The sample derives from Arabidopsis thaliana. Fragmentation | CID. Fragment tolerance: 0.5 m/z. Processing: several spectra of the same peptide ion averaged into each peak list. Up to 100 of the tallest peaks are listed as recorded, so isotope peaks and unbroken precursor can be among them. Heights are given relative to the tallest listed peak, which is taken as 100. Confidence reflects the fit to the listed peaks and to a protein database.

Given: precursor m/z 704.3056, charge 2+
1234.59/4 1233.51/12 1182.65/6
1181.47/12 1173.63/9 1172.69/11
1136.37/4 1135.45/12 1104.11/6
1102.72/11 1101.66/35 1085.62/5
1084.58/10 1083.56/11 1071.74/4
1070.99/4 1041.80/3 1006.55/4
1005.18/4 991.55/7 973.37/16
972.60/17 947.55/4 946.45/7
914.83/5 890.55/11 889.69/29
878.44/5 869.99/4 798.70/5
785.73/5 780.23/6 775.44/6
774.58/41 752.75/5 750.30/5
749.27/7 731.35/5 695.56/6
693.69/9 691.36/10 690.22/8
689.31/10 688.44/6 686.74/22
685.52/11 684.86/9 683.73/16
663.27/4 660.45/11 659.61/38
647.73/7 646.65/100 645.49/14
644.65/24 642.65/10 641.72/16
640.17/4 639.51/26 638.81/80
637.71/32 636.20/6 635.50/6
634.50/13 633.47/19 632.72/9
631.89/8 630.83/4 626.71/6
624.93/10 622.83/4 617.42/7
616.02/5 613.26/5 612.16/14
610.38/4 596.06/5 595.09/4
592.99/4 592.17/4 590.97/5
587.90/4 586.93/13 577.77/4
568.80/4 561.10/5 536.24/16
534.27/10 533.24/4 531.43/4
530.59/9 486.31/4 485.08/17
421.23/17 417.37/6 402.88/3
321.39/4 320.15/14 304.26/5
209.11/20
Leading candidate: HAET[+79.9663]DDELLEK[+28.0313] 0.99
Modified residues: phosphorylation on T4 and dimethylation on K11; Molecular formula: C56H91N14O26P; Intensity explained: 31%; Cleavages seen: 8 of 10
Marked peaks: 774.58 y6, 659.61 y5, 1101.66 y9-H3PO4, 889.69 y7, 209.11 b2, 972.60 y8-H3PO4, 421.23 b4-H3PO4, 320.15 b3-H2O, 586.93 y10-H3PO4(2+), 1233.51 b10, 1172.69 y10-H3PO4, 660.45 y5 iso1, 1102.72 y9-H3PO4 iso1, 890.55 y7 iso1, 1173.63 y10-H3PO4 iso1, 530.59 y4, 749.27 b6, 991.55 b8, 417.37 y3, 775.44 y6 iso1, 304.26 y2, 731.35 b6-H2O, 750.30 b6 iso1, 878.44 b7, 1234.59 b10 iso1, 1006.55 b9-H3PO4, 531.43 y4 iso1